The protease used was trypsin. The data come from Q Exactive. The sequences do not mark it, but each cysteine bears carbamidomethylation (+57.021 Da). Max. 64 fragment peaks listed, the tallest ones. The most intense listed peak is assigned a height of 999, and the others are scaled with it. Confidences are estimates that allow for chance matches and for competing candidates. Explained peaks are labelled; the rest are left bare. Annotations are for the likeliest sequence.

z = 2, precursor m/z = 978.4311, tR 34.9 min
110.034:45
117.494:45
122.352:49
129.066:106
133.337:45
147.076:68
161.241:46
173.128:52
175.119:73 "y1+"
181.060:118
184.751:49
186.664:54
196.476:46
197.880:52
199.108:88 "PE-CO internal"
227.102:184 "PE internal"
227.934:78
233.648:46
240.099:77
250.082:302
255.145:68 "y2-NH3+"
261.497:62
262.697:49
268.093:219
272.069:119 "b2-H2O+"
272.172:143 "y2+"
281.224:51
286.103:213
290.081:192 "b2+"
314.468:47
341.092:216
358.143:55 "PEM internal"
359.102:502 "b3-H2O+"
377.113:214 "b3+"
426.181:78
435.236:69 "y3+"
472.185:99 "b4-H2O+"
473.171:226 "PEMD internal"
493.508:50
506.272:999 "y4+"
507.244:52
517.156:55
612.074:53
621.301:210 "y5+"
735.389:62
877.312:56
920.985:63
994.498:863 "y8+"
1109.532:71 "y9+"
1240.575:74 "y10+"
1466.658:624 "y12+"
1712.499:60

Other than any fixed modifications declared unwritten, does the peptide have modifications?
Yes, it carries deamidation on N12.

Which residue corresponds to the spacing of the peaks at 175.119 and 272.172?
The distance between the peaks is 97.053, which fits the residue mass of proline (P), 97.053.

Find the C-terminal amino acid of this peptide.
That is arginine (R).

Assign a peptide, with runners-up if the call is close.
ECSIPEMDPYLN[+0.9840]AYPR (prob. 99%)

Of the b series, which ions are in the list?
b2 and b3.

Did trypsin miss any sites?
No site was missed.

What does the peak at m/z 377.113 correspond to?
At m/z 377.113 the ion is b3+, which denotes the first 3 residues (ECS), charge 1+.